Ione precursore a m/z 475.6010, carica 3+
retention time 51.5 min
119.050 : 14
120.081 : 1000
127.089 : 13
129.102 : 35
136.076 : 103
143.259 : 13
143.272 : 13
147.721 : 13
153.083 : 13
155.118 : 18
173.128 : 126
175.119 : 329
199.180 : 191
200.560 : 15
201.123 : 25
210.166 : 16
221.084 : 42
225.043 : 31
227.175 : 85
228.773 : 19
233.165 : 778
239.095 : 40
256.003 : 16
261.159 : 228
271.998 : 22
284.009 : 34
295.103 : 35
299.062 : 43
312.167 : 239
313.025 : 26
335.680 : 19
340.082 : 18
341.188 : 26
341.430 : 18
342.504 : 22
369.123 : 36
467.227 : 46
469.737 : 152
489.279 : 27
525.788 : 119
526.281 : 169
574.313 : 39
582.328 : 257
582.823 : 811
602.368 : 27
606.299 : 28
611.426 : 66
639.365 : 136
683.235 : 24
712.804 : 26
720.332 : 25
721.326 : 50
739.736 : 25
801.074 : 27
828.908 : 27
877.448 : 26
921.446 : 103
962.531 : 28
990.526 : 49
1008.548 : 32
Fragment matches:
120.081	imm F
136.076	imm Y
173.128	internal LS-CO
175.119	y1+
199.180	internal LL-CO
201.123	internal LS
227.175	internal LL
233.165	a2+
261.159	b2+
312.167	y4++
467.227	y3+
469.737	y7++
526.281	y8++
574.313	y9-NH3++
582.823	y9++
606.299	y4-NH3+
639.365	y10++
721.326	y5-NH3+
921.446	y7-NH3+
ID: FLLLSIN(+0.98)RYER, probability 0.99
PTMs: deamidation on N7
Elemental formula: C66H105N17O18
Monoisotopic mass: 1423.7824 Da
Explained intensity: 77%
Species: Homo sapiens
Residues the ladder does not order: S5-N7, Y9-E10

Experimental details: organism=Homo sapiens. Protease for the digest: trypsin. MS2 fragmentation method: HCD.